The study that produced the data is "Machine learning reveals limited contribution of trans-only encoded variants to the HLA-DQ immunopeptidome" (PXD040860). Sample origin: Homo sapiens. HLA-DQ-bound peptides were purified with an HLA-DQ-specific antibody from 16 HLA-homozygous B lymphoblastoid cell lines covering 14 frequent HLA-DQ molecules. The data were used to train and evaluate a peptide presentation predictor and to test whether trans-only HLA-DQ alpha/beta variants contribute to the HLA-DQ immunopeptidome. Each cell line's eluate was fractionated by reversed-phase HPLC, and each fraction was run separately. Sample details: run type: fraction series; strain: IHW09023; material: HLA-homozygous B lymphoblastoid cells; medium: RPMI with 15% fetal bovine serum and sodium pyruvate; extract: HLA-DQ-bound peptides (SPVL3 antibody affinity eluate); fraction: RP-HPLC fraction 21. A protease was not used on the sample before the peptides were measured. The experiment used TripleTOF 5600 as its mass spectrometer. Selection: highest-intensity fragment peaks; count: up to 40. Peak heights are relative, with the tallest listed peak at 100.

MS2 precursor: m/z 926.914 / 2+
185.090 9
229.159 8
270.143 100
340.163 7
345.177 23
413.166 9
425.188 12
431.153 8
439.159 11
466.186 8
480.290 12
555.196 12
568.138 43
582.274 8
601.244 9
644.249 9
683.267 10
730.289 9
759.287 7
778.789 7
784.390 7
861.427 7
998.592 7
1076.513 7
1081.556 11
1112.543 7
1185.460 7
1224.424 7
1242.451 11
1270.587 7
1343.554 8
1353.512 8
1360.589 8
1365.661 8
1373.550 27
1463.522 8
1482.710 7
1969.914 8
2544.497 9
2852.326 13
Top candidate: DAAGEEGEAGDEELPLPPG - 0.60
Neutral mass: 1851.813 Da
Interpreted peaks:
y3	270.143
y5	480.290
b6-H2O	555.196
b8	759.287
y11-H2O	1076.513
b13-H2O	1242.451
b14	1373.550